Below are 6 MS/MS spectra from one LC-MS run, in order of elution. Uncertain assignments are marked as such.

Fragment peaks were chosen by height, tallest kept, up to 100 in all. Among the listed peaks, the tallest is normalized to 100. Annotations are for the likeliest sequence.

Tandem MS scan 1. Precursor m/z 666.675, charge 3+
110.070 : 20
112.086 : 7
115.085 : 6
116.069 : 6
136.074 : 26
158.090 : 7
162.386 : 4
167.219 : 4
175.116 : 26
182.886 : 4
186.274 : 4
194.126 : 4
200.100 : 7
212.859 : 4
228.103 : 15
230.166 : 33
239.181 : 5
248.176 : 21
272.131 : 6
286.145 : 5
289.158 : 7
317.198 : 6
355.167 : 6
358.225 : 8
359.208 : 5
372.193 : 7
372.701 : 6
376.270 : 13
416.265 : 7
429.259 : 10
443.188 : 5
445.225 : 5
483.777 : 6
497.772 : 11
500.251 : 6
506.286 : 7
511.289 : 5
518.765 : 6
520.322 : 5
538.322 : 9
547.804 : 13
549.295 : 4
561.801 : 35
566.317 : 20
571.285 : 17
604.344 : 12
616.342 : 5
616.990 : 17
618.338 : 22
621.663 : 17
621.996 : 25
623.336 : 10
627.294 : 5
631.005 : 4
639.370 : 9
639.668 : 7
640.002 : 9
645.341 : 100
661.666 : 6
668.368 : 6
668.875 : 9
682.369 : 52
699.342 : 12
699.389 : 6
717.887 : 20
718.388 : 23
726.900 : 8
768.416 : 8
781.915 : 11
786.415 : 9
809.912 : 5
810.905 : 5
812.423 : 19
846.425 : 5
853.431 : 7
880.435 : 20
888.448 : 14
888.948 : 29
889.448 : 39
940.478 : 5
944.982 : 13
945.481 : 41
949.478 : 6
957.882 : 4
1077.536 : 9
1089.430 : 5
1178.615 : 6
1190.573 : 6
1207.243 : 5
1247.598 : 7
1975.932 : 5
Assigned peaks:
645.341,parent-64^3+
682.369,b10^2+
561.801,b8^2+
230.166,tag ion
175.116,y1
136.074,imm Y
718.388,b11^2+ iso1
618.338,b9^2+
717.887,b11^2+
812.423,y7-64
571.285,y5-64
699.342,y6-64
781.915,b12^2+
497.772,b7^2+
372.193,y3-64
158.090,y1-17
289.158,y2
1247.598,y11-64
416.265,b2
112.086,imm R-17
1190.573,y10-64
317.198,b1
272.131,y2-17
500.251,y4-64
940.478,y8-64
846.425,b13-18^2+
First choice: (+229.16)-SVSR(+28.03)GSYQLQAQM(+15.99)NR (prob. 0.55)
Neutral mass: 1997.003 Da

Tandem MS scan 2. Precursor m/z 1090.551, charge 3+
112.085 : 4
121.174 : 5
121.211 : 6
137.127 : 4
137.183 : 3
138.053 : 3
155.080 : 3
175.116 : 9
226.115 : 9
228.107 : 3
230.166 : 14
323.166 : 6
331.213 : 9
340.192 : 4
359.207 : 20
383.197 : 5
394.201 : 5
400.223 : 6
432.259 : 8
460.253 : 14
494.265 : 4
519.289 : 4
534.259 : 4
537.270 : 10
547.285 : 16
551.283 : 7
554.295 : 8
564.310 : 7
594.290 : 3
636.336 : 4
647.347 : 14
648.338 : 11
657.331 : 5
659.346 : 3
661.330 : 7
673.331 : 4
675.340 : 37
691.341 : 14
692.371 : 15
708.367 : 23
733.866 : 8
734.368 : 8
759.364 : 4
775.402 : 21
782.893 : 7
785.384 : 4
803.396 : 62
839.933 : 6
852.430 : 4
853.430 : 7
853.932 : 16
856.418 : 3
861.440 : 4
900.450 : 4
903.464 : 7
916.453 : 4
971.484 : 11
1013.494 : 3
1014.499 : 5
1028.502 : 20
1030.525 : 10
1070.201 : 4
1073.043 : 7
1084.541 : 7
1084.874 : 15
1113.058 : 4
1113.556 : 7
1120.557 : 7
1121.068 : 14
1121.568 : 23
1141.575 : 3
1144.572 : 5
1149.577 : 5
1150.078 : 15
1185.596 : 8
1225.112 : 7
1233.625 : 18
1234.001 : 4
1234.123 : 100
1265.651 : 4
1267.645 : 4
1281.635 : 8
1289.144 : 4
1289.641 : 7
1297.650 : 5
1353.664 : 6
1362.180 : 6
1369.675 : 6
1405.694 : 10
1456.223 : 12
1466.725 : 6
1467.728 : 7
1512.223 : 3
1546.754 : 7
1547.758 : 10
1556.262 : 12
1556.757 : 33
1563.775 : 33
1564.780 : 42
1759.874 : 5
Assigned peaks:
1234.123,y25^2+ iso1
803.396,b5
1564.780,y16 iso1
675.340,b4
1563.775,y16
1121.568,y22^2+ iso1
708.367,y7
775.402,a5
1028.502,b8
359.207,b1
1233.625,y25^2+
547.285,b3
853.932,b14^2+ iso1
1084.874,parent-17^3+ iso1
1150.078,y23^2+ iso1
691.341,y7-17
1121.068,y22^2+
230.166,tag ion
460.253,b2
647.347,a4
971.484,b7
537.270,y5-17
1547.758,b29^2+
1030.525,y10
175.116,y1
226.115,int QP
331.213,a1
733.866,y15^2+
734.368,y15^2+ iso1
554.295,y5
432.259,a2
1289.641,y26-17^2+ iso1
853.430,b14^2+
1084.541,parent-17^3+
1546.754,y16-17
1467.728,y15 iso1
1225.112,y25-17^2+
1466.725,y15
1369.675,y14
400.223,y3
323.166,int PPQ
1149.577,y23^2+
1014.499,y10-17 iso1
1297.650,y26^2+
394.201,int PPAQ
1144.572,y12
657.331,b4-18
383.197,y3-17
519.289,a3
534.259,int PPPQGG
1289.144,y26-17^2+
900.450,b6
916.453,y9-17
785.384,b5-18
112.085,imm R-17
1013.494,y10-17
155.080,int GP
594.290,y6-17
First choice: (+229.16)-Q(+0.98)TSQQPAGPPAQQRPPPQGGPPQPGPGPQR selected as M+1 (prob. 0.80); alternatively (+229.16)-Q(+0.98)TSQQPAGPPAQ(+0.98)QRPPPQGGPPQPGPGPQR (prob. 0.05); alternatively (+229.16)-Q(+0.98)TSQQPAGPPAQQ(+0.98)RPPPQGGPPQPGPGPQR (prob. 0.05)
Source protein: Synapsin-1 (Syn1, O88935)
Position in protein: 447-476
Taxon: Mus musculus
Neutral mass: 3268.631 Da (M+1 peak)

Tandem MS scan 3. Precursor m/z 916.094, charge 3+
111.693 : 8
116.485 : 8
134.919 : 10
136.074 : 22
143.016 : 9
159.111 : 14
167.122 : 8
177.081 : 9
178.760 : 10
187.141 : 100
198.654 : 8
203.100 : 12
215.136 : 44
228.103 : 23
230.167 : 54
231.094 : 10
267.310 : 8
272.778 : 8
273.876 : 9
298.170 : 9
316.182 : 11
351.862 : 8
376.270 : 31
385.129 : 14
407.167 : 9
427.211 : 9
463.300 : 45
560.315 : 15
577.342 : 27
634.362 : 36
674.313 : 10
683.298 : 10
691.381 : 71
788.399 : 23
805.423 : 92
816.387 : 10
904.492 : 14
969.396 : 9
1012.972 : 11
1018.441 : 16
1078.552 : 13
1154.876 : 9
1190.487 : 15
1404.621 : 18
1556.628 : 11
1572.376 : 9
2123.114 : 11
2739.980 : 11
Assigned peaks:
187.141,a2
805.423,y6
691.381,y5
230.167,tag ion
463.300,y2
215.136,b2
634.362,y4
376.270,y1
577.342,y3
788.399,y6-17
136.074,imm Y
1404.621,b13
560.315,y3-17
385.129,int PDGD
904.492,y7
1078.552,y9
203.100,int TE-28
1012.972,y18^2+
316.182,b3
231.094,int TE
427.211,b4-18
298.170,b3-18
First choice: TLTENYAARPDGDYTSSVNGGNSK(+229.16) (prob. 0.90)
Elemental formula: C112[13C]4H181N32[15N]O44
Source protein: Zinc finger C2HC domain-containing protein 1A (Zc2hc1a, Q8BJH1)
Position in protein: 262-285
Taxon: Mus musculus
Neutral mass: 2745.260 Da

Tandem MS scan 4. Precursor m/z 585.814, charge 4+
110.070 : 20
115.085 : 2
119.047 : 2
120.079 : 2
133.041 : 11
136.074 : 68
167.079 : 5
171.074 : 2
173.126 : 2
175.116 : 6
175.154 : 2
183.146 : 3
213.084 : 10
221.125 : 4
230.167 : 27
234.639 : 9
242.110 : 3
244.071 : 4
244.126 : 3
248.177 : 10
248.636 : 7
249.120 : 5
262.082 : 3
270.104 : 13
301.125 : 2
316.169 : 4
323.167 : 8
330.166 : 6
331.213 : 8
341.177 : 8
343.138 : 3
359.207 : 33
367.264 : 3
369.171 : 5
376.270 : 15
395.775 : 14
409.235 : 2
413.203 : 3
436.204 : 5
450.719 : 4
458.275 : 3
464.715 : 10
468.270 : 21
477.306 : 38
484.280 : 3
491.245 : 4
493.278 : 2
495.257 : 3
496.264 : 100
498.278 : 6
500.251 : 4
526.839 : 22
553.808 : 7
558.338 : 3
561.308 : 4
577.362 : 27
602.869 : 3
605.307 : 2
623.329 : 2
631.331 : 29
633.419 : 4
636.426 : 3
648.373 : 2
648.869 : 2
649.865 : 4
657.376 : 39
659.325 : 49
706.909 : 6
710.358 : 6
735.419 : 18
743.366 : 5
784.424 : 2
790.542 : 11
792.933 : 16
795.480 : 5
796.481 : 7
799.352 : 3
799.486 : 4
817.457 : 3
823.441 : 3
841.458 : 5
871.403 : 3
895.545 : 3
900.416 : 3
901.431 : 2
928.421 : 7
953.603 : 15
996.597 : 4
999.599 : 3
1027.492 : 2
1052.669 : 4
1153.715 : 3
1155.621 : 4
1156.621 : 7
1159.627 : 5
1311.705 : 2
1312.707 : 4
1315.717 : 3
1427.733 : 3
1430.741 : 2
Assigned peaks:
496.264,b2
136.074,imm Y
659.325,b3
657.376,y7^2+
477.306,y4^2+
359.207,b1
631.331,a3
230.167,tag ion
577.362,y6^2+
526.839,y5^2+
468.270,a2
110.070,imm H
735.419,y9^2+
792.933,y10^2+
953.603,y4
376.270,y1
395.775,y3^2+
270.104,int PN(+0.98)G
790.542,y3
133.041,imm C(cam)
213.084,int PN(+0.98)
464.715,b6^2+
331.213,a1
248.636,b2^2+
928.421,b6
330.166,b3^2+
706.909,y8^2+
369.171,int PN(+0.98)GV
841.458,y11^2+
436.204,b5^2+
1052.669,y5
244.071,int C(+57.02)T-18
561.308,y11^3+
871.403,b5
1153.715,y6
262.082,int C(+57.02)T
367.264,y2^2+
1027.492,b7
648.869,y7-17^2+
784.424,y10-17^2+
648.373,y7-18^2+
301.125,int HY
First choice: (+229.16)-EHYPN(+0.98)GVC(+57.02)TVYGK(+229.16)K(+229.16) (prob. 0.99)
Elemental formula: C97[13C]12H169N22[15N]3O29S
Source protein: F-actin-capping protein subunit alpha-2 (Capza2, P47754)
Position in protein: 134-147
Taxon: Mus musculus
Neutral mass: 2339.227 Da

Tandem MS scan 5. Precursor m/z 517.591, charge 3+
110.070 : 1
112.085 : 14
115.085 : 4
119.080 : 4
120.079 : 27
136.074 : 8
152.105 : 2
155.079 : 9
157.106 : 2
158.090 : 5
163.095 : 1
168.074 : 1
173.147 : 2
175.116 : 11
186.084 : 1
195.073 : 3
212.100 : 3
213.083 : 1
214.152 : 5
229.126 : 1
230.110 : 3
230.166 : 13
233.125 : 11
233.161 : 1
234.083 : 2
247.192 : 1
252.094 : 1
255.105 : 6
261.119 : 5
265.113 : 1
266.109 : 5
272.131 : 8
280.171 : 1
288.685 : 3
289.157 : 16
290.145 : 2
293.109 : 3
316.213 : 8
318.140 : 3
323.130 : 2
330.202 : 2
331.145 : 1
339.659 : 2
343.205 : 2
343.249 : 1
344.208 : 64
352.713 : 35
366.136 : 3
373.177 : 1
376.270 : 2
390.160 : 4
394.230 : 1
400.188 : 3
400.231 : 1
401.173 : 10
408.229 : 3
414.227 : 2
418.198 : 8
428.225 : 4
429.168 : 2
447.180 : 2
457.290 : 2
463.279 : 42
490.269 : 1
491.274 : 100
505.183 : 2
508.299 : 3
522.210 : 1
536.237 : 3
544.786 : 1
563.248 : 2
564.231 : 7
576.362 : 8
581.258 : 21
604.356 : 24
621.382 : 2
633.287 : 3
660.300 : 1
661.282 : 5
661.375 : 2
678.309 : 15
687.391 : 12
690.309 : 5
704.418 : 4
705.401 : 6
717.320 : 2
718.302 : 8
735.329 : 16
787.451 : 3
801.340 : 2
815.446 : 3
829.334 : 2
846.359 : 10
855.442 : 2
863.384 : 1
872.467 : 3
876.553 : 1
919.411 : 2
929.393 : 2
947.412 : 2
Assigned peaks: no assignments
First choice: no reliable match
Neutral mass: 1549.751 Da

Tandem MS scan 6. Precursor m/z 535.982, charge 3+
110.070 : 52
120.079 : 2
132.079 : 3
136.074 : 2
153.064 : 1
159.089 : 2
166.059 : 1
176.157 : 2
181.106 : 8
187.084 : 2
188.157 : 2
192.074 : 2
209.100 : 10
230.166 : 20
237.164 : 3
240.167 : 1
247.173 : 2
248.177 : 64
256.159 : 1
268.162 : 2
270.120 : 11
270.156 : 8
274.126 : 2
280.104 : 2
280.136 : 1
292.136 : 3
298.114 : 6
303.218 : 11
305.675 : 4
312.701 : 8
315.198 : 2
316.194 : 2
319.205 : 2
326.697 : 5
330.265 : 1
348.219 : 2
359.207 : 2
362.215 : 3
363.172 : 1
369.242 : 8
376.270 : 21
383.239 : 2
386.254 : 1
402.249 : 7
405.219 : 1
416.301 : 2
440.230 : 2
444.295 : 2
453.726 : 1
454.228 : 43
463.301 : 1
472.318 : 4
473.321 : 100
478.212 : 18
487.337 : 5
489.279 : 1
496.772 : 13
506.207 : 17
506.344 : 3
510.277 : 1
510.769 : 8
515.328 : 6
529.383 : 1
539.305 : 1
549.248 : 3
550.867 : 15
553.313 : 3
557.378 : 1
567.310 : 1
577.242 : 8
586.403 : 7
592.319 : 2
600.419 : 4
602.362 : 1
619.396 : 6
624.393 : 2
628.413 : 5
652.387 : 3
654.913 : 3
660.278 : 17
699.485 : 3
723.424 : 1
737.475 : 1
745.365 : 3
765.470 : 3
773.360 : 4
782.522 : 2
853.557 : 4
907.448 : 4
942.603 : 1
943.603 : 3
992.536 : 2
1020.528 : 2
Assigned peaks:
473.321,y2
110.070,imm H
454.228,b6^2+
376.270,y1
230.166,tag ion
510.769,b7^2+
586.403,y3
907.448,b6
853.557,y6
237.164,y2^2+
292.136,int HAT(-18.01)
699.485,y4
359.207,b1
992.536,a7
268.162,int AT(-18.01)I
159.089,imm W
1020.528,b7
274.126,int HAT(-18.01)-18
782.522,y5
280.136,int AHA
405.219,int HAT(-18.01)I
567.310,b8^2+
363.172,int AHAT(-18.01)
First choice: (+229.16)-EWAHAT(-18.01)IIPK(+229.16) (prob. 0.85)
Elemental formula: C71[13C]8H122N16[15N]2O17
Source protein: Serine/threonine-protein phosphatase 2A 65 kDa regulatory subunit A alpha isoform (Ppp2r1a, Q76MZ3)
Position in protein: 476-485
Taxon: Mus musculus
Neutral mass: 1604.924 Da

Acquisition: organism=Mus musculus. Conditions of this sample: run type: fraction series; material: striatum; mixed conditions: vehicle + L-dopa and sitagliptin + L-dopa; fraction: fraction 01. Digestion enzyme: trypsin. The instrument was Orbitrap Exploris 240, and the fragmentation method was HCD.